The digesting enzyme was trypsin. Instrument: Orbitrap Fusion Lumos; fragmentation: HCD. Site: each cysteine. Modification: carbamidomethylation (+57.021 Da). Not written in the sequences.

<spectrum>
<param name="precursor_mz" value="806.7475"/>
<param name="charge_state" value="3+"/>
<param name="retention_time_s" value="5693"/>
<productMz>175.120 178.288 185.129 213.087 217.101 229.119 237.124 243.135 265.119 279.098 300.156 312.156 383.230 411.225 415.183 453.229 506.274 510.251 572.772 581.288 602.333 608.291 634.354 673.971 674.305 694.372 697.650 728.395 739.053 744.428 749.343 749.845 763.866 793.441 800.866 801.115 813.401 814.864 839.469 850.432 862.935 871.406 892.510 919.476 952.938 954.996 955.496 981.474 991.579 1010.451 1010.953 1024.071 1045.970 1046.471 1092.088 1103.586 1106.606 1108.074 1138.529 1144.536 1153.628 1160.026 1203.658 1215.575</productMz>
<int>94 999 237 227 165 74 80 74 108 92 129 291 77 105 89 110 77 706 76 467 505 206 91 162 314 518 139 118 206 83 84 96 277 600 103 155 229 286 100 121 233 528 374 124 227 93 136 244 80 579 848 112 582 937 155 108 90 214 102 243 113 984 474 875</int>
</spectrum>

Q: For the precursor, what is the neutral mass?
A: Neutral mass = 3 × (m/z − 1.00728) = 2417.221 Da.

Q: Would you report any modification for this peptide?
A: No, nothing to report.

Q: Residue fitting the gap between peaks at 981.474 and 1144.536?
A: The step is 163.062; tyrosine (Y) has residue mass 163.063 and matches it.

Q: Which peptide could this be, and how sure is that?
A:
1. ELIHEIDMYAPDVVVLAGFMR (confidence 0.99)

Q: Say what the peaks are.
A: y1+ (175.12), b2+ (243.14), internal PDV (312.16), internal PDVV (411.23), y3+ (453.23), y4+ (510.25), b9++ (572.77), y5+ (581.29), y11++ (602.33), b10++ (608.29), y6+ (694.37), b13++ (763.87), y7+ (793.44), b14++ (813.40), b7+ (850.43), b15++ (862.94), y8+ (892.51), b16++ (919.48), b17++ (955.00), b17++ iso1 (955.50), b8+ (981.47), y9+ (991.58), y10+ (1106.61), b9+ (1144.54), y11+ (1203.66), b10+ (1215.58)